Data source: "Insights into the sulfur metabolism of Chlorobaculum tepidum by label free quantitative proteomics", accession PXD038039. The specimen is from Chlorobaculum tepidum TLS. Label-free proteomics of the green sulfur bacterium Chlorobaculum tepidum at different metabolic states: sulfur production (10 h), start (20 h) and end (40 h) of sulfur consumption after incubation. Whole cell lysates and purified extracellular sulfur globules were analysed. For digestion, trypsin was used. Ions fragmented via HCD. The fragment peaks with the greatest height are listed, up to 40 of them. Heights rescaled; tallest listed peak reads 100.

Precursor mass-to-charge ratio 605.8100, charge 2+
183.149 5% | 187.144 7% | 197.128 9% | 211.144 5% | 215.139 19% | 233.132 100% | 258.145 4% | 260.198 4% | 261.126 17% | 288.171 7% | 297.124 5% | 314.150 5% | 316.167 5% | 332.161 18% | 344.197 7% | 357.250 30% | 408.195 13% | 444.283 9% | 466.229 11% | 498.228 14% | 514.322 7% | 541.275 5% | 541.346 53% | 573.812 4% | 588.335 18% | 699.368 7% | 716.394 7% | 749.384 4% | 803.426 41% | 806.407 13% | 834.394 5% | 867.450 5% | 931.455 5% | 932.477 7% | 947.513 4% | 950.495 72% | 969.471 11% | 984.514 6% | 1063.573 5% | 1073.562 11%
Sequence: M(+15.99)IFSQGSSPLK (near certain)
Chemical formula: C53H87N13O17S; Precursor mass error: -0.8 ppm; Bond coverage: 8 of 10; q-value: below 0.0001; Protein match: DNA-directed RNA polymerase subunit beta' (rpoC, Q8KG14); Organism: Chlorobaculum tepidum
Interpreted peaks:
183.149 5% int. PL-CO | 187.144 7% ? | 197.128 9% b2-CH4SO | 211.144 5% int. PL | 215.139 19% ? | 233.132 100% a2 | 258.145 4% ? | 260.198 4% y2 | 261.126 17% b2 | 288.171 7% ? | 297.124 5% ? | 314.150 5% ? | 316.167 5% ? | 332.161 18% ? | 344.197 7% b3-CH4SO | 357.250 30% y3 | 408.195 13% b3 | 444.283 9% y4 | 466.229 11% ? | 498.228 14% ? | 514.322 7% ? | 541.275 5% ? | 541.346 53% ? | 573.812 4% precursor-CH4SO²⁺ | 588.335 18% y6 | 699.368 7% y7-NH3 | 716.394 7% y7 | 749.384 4% ? | 803.426 41% y8 | 806.407 13% ? | 834.394 5% ? | 867.450 5% ? | 931.455 5% ? | 932.477 7% y9-H2O | 947.513 4% ? | 950.495 72% y9 | 969.471 11% ? | 984.514 6% ? | 1063.573 5% y10 | 1073.562 11% ?